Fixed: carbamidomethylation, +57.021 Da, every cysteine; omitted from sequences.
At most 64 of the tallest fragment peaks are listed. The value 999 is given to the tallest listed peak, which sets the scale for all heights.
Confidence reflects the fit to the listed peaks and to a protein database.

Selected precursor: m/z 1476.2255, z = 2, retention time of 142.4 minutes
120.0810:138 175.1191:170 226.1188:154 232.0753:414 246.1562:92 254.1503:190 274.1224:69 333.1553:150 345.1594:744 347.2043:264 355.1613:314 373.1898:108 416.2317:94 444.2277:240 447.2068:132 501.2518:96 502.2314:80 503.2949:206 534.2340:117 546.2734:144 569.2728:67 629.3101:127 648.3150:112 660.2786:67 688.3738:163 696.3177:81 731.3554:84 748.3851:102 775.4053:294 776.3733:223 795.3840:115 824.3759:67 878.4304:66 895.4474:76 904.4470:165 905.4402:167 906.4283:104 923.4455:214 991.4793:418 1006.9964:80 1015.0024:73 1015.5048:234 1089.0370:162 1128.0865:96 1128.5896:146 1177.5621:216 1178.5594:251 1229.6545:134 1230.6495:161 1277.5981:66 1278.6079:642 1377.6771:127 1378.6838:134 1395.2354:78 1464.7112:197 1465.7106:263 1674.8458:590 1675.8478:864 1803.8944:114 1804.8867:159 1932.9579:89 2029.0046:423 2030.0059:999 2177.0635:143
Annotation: 175.12 y1, 246.16 y2, 347.20 y3, 503.29 y5, 688.37 y7, 775.41 y8, 904.45 y9, 991.48 y10, 1177.56 y11, 1278.61 y12, 1377.68 y13, 1464.71 y14, 1674.85 y16, 1803.89 y17, 2029.00 y19, 1015.00 y19++, 232.08 b2, 345.16 b3, 444.23 b4, 629.31 b6, 776.37 b7, 923.45 b8, 1277.60 b11, 905.44 b8-H2O, 416.23 a4, 748.39 a7, 895.45 a8, 226.12 int(PQ), 274.12 int(CL), 333.16 int(QGF), 355.16 int(PQE), 373.19 int(CLV), 501.25 int(CLVQ), 502.23 int(FPQE), 120.08 imm(F), 1178.56 y11 M+1, 1378.68 y13 M+1, 1465.71 y14 M+1, 1675.85 y16 M+1, 1804.89 y17 M+1, 2030.01 y19 M+1
Top hit: ACLVQGFFPQEPLSVTWSESGQGVTAR
Confidence: almost certain
Competing matches: none in contention
Chemical formula: C131H199N35O41S
Theoretical neutral mass: 2950.4283 Da
Intensity explained: 80%
Bond coverage: 20 of 26
Species: Homo sapiens
Measured neutral mass: 2950.436 Da
Order not fixed by the main ion series: A1-C2, Q5-G6, P9-Q10, P12-L13, G21-Q22, G23-V24

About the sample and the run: The sample under study is from Homo sapiens. Experimental condition: material: stimulated saliva; extract: LysC and trypsin digest; method: nano-LC C18 reversed phase, Q Exactive HF, top12 DDA HCD. Note that fragmentation was by HCD.